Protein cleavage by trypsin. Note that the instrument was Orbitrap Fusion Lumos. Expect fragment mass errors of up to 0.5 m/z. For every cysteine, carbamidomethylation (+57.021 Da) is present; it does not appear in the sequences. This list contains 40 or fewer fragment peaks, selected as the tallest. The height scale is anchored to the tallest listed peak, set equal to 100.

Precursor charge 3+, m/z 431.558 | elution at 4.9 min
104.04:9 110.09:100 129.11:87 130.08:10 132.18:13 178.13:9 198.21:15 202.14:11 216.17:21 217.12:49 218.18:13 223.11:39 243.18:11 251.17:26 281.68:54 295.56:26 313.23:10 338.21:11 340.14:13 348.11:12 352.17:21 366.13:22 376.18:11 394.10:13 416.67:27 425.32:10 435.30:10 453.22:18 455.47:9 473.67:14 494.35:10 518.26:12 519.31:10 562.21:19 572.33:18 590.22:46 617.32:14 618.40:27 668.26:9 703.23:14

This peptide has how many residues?
The peptide is 11 residues long.

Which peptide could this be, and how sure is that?
HIDSHLENSKI (0.99)

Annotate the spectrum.
mz,ion
110.09,imm. H
132.18,y1
223.11,a2
243.18,y2-NH3
251.17,b2
295.56,b5²⁺ or y5²⁺
338.21,a3
348.11,b3-H2O or y9³⁺
352.17,y6²⁺ or b6²⁺
366.13,b3
416.67,b7²⁺
453.22,b4
473.67,b8²⁺
590.22,y5 or b5
703.23,b6 or y6

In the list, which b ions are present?
b2, b3, b4, b7 and b8.

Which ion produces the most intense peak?
mz=110.09; ion=imm. H; description=the immonium ion of histidine